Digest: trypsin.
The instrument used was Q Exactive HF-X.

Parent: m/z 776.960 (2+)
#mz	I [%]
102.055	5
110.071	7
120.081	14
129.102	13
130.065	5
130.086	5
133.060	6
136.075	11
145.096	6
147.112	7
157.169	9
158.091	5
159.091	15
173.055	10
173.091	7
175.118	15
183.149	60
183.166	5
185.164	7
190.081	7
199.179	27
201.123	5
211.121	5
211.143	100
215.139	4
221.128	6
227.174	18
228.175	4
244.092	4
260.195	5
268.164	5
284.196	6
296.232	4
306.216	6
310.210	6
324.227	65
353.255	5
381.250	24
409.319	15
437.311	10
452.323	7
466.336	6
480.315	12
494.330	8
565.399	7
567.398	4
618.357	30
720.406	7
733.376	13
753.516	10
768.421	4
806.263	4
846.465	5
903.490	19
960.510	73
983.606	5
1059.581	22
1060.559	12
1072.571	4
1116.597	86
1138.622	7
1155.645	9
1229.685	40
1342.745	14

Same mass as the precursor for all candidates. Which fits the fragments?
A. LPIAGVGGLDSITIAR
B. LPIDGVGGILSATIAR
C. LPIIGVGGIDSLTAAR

Option C, LPIIGVGGIDSLTAAR. Matching the b and y ions to the spectrum gives 6 for A, 7 for B and 15 for C.

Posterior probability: 0.99
Fragment matches: 175.118 y1 | 618.357 y6 | 733.376 y7 | 846.465 y8 | 903.490 y9 | 960.510 y10 | 1059.581 y11 | 1116.597 y12 | 1229.685 y13 | 1342.745 y14 | 720.406 y15^2+ | 211.143 b2 | 324.227 b3 | 437.311 b4 | 494.330 b5 | 158.091 y1-NH3 | 306.216 b3-H2O | 183.149 a2 | 296.232 a3 | 409.319 a4 | 466.336 a5 | 145.096 int. TA-CO | 173.091 int. TA | 199.179 int. II-CO | 201.123 int. SL | 215.139 int. LT | 227.174 int. II | 284.196 int. IIG | 381.250 int. PIIG | 480.315 int. PIIGV